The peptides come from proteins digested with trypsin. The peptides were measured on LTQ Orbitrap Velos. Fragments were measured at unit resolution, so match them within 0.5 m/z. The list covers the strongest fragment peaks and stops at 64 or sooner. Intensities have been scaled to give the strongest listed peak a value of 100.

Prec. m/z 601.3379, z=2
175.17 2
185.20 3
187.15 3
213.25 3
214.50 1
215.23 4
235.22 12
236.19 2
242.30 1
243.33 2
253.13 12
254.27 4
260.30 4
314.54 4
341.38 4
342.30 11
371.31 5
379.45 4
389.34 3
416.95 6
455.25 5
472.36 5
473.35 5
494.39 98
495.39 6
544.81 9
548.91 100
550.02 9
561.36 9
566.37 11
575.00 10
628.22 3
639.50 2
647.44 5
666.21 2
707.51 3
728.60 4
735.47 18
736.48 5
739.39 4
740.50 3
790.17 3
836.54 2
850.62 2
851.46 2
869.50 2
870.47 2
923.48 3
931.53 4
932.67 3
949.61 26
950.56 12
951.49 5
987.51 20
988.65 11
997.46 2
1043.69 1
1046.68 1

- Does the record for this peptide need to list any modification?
  None.

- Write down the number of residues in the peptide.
  It has 11 residues.

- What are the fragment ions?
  {"494.39": "y9++", "949.61": "b9", "987.51": "y9", "253.13": "y2", "235.22": "y2-H2O", "950.56": "b9 isotope", "988.65": "y9 isotope", "544.81": "y10++", "371.31": "a4", "647.44": "y6", "931.53": "b9-H2O", "739.39": "b7", "215.23": "b2", "932.67": "b9-H2O isotope", "187.15": "a2", "836.54": "b8", "1046.68": "b10"}

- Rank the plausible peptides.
  LTPSRPSPLPH 99%

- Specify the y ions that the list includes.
  y2, y6, y9 and y10.

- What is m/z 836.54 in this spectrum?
  The peak at m/z 836.54 belongs to b8, i.e. the first 8 residues (LTPSRPSP), charge 1+.